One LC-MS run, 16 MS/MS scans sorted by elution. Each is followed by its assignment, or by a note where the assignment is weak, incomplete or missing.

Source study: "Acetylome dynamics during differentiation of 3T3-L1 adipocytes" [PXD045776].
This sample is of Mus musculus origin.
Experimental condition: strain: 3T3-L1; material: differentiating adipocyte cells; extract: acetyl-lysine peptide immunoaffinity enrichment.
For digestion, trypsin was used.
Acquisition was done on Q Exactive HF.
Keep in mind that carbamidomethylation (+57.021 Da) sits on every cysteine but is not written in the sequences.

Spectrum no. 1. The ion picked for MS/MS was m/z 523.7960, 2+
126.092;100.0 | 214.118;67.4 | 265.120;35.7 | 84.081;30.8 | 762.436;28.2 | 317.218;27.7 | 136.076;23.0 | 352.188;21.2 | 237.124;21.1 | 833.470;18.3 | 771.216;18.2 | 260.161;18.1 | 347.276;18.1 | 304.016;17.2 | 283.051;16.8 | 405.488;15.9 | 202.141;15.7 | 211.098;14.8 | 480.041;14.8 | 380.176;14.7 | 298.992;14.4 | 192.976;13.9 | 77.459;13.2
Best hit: VNASASSLK(ac)K (more likely than not, 80%); alternatively VNASASSLKK(ac) (less likely, 10%)
Source protein: Fascin (Fscn1, Q61553) | Taxon: Mus musculus | Measured neutral mass: 1045.577 Da
Peak assignments, taking the likeliest candidate: 126.092 immonium K(ac)-NH3 | 214.118 b2 | 84.081 immonium K-NH3 | 762.436 y7 | 317.218 y2 | 833.470 y8

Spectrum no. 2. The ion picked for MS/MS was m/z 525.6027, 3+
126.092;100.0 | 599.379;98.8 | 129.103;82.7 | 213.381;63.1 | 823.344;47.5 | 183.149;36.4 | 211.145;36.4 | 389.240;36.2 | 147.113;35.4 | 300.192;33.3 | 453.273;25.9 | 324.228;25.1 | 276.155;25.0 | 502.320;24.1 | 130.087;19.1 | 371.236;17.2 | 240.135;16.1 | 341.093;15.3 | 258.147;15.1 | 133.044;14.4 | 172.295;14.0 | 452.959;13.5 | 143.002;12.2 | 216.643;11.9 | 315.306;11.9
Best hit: LKECCDK(ac)PLLEK (highly likely, 95%)
Source protein: Albumin (ALB, P02769) | Taxon: Bos taurus | Measured neutral mass: 1573.786 Da
Peak assignments: 126.092 immonium K(ac)-NH3 | 599.379 y5 | 129.103 y1-H2O | 389.240 y3 | 147.113 y1 | 300.192 y5++ | 453.273 internal PLLE | 324.228 internal PLL | 276.155 y2 | 502.320 y4 | 130.087 y1-NH3 | 371.236 b3 | 258.147 y2-H2O | 133.044 immonium C(cam)

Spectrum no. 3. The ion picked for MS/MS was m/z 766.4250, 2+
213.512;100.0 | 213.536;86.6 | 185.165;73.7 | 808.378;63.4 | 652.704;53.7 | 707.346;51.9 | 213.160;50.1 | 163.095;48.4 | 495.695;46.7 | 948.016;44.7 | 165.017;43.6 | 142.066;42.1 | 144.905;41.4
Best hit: LVEVIK(ac)TPM(ox)TSQK (highly likely, 90%)
Source protein: Hydroxyacyl-coenzyme A dehydrogenase, mitochondrial (Hadh, Q61425) | Taxon: Mus musculus | Measured neutral mass: 1530.835 Da
Peak assignments: 185.165 a2 | 808.378 y7 | 707.346 y6 | 213.160 b2

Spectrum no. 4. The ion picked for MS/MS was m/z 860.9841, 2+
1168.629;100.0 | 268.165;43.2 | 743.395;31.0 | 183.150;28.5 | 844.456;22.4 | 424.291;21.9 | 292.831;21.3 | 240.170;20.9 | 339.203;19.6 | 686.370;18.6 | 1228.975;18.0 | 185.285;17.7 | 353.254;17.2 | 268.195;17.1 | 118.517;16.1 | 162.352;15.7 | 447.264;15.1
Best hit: GPILATPGK(ac)TGPAATQAK (highly likely, 90%)
Source protein: Treacle protein (Tcof1, O08784) | Taxon: Mus musculus | Measured neutral mass: 1719.954 Da
Peak assignments: 1168.629 y12 | 268.165 b3 | 743.395 y8 | 844.456 y9 | 240.170 a3 | 686.370 y7 | 447.264 y4

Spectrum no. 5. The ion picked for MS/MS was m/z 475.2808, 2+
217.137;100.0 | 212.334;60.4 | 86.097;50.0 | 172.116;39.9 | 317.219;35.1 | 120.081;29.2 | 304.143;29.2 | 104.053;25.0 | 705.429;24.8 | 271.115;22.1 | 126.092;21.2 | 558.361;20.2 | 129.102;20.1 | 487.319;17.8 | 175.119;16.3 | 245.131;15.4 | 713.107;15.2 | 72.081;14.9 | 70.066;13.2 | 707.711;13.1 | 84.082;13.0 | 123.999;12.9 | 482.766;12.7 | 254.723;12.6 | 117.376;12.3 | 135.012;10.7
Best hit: MIFAGIK(ac)K (highly likely, 95%)
Measured neutral mass: 948.547 Da
Peak assignments: 217.137 a2 | 86.097 immonium L/I | 317.219 y2 | 120.081 immonium F | 104.053 immonium M | 705.429 y6 | 126.092 immonium K(ac)-NH3 | 558.361 y5 | 129.102 y1-H2O | 487.319 y4 | 245.131 b2 | 84.082 immonium K-NH3

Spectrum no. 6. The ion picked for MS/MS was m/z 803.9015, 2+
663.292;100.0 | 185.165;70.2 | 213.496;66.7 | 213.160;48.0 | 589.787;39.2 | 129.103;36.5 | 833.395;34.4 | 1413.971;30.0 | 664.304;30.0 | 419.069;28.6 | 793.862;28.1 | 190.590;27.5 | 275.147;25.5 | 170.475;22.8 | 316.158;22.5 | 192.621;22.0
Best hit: LVTDPTFK(ac)PCQMK (highly likely, 90%)
Source protein: Presequence protease, mitochondrial (Pitrm1, Q8K411) | Taxon: Mus musculus | Measured neutral mass: 1605.788 Da
Peak assignments: 663.292 y5 | 185.165 a2 | 213.160 b2 | 589.787 y9++ | 129.103 y1-H2O | 833.395 y6

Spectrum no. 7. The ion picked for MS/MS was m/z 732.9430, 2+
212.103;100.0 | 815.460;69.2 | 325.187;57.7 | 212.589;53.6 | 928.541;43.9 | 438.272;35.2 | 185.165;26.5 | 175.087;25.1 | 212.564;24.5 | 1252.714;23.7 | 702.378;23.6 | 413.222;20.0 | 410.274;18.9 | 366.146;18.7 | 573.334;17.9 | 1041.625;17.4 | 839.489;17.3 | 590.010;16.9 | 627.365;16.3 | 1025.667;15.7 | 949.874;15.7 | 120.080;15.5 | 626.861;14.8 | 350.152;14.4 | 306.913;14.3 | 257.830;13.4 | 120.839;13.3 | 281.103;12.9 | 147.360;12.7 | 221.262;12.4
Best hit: IVPNILLEQGK(ac)AK (more likely than not, 65%); alternatively IVPNILLEQGKAK(ac) (less likely, 30%)
Source protein: Citrate synthase, mitochondrial (Cs, Q9CZU6) | Taxon: Mus musculus | Measured neutral mass: 1463.871 Da
Peak assignments, taking the likeliest candidate: 815.460 y7 | 325.187 internal PNI | 928.541 y8 | 438.272 internal PNIL | 185.165 a2 | 1252.714 y11 | 702.378 y6 | 573.334 y5 | 1041.625 y9 | 627.365 y11++ isotope | 626.861 y11++

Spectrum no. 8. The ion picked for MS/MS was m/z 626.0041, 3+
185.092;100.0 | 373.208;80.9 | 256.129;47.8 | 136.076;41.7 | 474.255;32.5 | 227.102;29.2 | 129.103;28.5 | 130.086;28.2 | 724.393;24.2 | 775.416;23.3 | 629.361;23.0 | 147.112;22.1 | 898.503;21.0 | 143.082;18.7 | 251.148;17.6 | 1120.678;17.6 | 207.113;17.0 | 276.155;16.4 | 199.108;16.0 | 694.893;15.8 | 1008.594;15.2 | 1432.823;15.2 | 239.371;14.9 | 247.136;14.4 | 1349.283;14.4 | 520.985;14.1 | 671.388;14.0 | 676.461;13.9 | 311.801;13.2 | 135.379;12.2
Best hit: (ac)-AAAAYEHLK(ac)LHITPEK (almost certain, 99%)
Source protein: Phosphatidylinositol-3-phosphatase SAC1 (Sacm1l, Q9EP69) | Taxon: Mus musculus | Measured neutral mass: 1874.990 Da
Peak assignments: 185.092 b2 | 373.208 y3 | 256.129 b3 | 136.076 immonium Y | 474.255 y4 | 227.102 internal PE | 129.103 y1-H2O | 130.086 y1-NH3 | 724.393 y6 | 775.416 y12++ | 629.361 y10++ | 147.112 y1 | 143.082 internal AA | 251.148 internal HL | 1120.678 y9 | 276.155 y2 | 199.108 internal TP

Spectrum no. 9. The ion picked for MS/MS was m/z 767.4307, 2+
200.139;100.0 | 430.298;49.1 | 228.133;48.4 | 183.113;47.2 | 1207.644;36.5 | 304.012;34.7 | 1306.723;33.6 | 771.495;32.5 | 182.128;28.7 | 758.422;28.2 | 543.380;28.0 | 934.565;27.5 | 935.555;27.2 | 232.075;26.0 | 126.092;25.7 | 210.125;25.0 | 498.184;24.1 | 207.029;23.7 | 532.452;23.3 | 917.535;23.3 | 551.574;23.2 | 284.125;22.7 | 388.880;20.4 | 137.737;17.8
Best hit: QVVDSAYEVIK(ac)LK (more likely than not, 75%); alternatively QVVDSAYEVIKLK(ac) (less likely, 25%)
Source protein: L-lactate dehydrogenase A chain (Ldha, P06151) | Taxon: Mus musculus | Measured neutral mass: 1532.847 Da
Peak assignments, taking the likeliest candidate: 200.139 a2 | 430.298 y3 | 228.133 b2 | 1207.644 y10 | 1306.723 y11 | 771.495 y6 | 758.422 precursor-H2O++ | 543.380 y4 | 934.565 y7 | 126.092 immonium K(ac)-NH3 | 210.125 b2-H2O | 917.535 y7-NH3

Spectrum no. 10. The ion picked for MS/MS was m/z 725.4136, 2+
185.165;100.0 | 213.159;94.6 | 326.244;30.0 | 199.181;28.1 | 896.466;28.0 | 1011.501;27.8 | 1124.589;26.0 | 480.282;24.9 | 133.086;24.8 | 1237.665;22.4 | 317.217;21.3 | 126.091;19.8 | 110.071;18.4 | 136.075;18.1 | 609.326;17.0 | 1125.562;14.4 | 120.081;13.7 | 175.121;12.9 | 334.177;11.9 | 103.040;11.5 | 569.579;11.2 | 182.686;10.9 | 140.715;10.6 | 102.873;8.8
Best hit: IVLLDSSLEYK(ac)K (highly likely, 90%); alternatively IVLLDSSLEYKK(ac) (less likely, 10%)
Source protein: T-complex protein 1 subunit gamma (Cct3, P80318) | Taxon: Mus musculus | Measured neutral mass: 1448.813 Da
Peak assignments, taking the likeliest candidate: 185.165 a2 | 213.159 b2 | 326.244 b3 | 896.466 y7 | 1011.501 y8 | 1124.589 y9 | 480.282 y3 | 1237.665 y10 | 317.217 y2 | 126.091 immonium K(ac)-NH3 | 136.075 immonium Y | 609.326 y4 | 334.177 internal YK(ac)

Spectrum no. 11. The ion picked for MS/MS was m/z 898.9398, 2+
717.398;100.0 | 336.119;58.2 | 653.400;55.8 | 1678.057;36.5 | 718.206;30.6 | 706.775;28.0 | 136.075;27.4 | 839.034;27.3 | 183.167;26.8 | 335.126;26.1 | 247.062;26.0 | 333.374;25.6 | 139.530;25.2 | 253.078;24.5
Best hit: YGDLANWM(ox)IPGK(ac)M(ox)VK (about even, 55%); alternatively YGDLANWM(ox)IPGKM(ox)VK(ac) (less likely, 5%); alternatively none of these (about even, 40%)
Measured neutral mass: 1795.865 Da
Peak assignments, taking the likeliest candidate: 717.398 y6 | 336.119 b3 | 653.400 y6-CH4SO | 136.075 immonium Y

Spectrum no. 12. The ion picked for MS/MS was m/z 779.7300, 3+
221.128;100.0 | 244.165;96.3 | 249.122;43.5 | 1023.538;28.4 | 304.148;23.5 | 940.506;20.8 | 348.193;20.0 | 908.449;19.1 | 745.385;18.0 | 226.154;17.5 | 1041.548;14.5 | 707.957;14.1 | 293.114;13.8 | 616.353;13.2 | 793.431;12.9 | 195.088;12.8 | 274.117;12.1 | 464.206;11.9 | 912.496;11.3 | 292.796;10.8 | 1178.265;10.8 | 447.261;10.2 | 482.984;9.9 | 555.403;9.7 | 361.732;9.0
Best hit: TFVVIHGWTVTGMYESWVPK (highly likely, 90%)
Source protein: Lipoprotein lipase (Lpl, P11152) | Taxon: Mus musculus | Measured neutral mass: 2336.168 Da
Peak assignments: 221.128 a2 | 244.165 y2 | 249.122 b2 | 1023.538 b9-H2O | 940.506 b8 | 348.193 b3 | 908.449 y7 | 745.385 y6 | 226.154 y2-H2O | 1041.548 b9 | 293.114 internal YE | 616.353 y5 | 195.088 internal HG | 274.117 internal SW | 447.261 b4

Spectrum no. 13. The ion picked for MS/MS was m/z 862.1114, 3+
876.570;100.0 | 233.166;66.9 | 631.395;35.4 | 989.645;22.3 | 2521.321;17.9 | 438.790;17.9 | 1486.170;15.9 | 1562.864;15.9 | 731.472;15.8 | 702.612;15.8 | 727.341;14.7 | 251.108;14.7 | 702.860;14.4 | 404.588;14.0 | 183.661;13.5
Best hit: FLDGDEMTLADCNLLPK(ac)LHIVK (about even, 55%); alternatively none of these (about even, 45%)
Measured neutral mass: 2583.312 Da
Peak assignments: 876.570 y7 | 233.166 a2 | 631.395 internal PK(ac)LHI | 989.645 y8 | 438.790 y7++ | 1562.864 y13

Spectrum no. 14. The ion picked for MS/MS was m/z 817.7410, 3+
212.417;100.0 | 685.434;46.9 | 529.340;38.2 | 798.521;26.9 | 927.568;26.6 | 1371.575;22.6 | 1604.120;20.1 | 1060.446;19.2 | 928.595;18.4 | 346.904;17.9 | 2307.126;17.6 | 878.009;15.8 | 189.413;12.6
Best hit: LMESHGFEEYMK(ac)ELGVGLALR (highly likely, 90%)
Source protein: Fatty acid-binding protein 5 (Fabp5, Q05816) | Taxon: Mus musculus | Measured neutral mass: 2450.201 Da
Peak assignments: 685.434 y7 | 529.340 y5 | 798.521 y8 | 927.568 y9 | 1060.446 b9

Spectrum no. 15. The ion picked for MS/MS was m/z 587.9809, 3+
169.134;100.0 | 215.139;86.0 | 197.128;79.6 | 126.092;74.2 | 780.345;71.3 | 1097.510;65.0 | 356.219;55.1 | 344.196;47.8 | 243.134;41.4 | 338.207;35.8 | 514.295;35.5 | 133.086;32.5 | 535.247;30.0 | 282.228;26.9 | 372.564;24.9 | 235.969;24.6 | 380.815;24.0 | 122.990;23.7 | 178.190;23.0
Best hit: EILIPVFK(ac)NMADAMK (highly likely, 90%)
Source protein: ATP-citrate synthase (Acly, Q91V92) | Taxon: Mus musculus | Measured neutral mass: 1760.921 Da
Peak assignments: 169.134 internal PV-CO | 215.139 a2 | 197.128 internal PV | 126.092 immonium K(ac)-NH3 | 780.345 y7 | 1097.510 y9 | 356.219 b3 | 344.196 internal PVF | 243.134 b2 | 338.207 b3-H2O | 535.247 y5

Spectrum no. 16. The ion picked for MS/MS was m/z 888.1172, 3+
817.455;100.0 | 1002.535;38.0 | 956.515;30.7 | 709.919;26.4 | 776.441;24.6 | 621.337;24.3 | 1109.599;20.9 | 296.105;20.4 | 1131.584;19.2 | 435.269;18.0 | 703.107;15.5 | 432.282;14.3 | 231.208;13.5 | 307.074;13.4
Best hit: FPLFTAVYK(ac)VCYEGQPVGEFIR (highly likely, 90%)
Source protein: Glycerol-3-phosphate dehydrogenase [NAD(+)], cytoplasmic (Gpd1, P13707) | Taxon: Mus musculus | Measured neutral mass: 2661.330 Da
Peak assignments: 817.455 y7 | 1002.535 y9 | 776.441 b7 | 621.337 y5 | 1109.599 b9 | 1131.584 y10 | 435.269 y3